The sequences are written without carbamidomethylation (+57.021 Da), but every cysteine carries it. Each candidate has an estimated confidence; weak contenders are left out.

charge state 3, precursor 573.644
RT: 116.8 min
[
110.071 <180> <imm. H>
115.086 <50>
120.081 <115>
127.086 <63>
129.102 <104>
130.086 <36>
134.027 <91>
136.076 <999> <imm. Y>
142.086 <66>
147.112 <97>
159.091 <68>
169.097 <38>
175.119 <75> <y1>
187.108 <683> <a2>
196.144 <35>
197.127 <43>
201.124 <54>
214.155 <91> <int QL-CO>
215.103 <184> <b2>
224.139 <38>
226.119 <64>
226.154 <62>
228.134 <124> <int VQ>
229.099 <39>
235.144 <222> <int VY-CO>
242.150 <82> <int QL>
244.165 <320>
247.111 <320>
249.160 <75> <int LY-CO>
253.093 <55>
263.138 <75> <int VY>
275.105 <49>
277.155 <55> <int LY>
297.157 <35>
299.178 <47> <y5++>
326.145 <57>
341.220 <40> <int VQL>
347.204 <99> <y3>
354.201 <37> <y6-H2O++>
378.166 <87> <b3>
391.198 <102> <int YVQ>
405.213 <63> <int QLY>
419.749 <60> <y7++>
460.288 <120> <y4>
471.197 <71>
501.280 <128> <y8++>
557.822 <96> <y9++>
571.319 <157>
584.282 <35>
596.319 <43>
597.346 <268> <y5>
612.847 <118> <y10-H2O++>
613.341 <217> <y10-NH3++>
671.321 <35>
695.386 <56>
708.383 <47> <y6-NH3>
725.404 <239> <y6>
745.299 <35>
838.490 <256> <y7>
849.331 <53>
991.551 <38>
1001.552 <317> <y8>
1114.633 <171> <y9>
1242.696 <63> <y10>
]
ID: DVYVQLYLQHLTAR (confidence 0.99)
Formula: C79H123N21O22
Backbone bonds with an ion: 11 of 13
Source protein: Lamina-associated polypeptide 2, isoforms alpha/zeta (Tmpo, Q61033)

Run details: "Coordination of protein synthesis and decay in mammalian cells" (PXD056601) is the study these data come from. In terms of species, the sample is from Mus musculus. Digest: trypsin. Data were collected with HCD fragmentation on Orbitrap Exploris 480.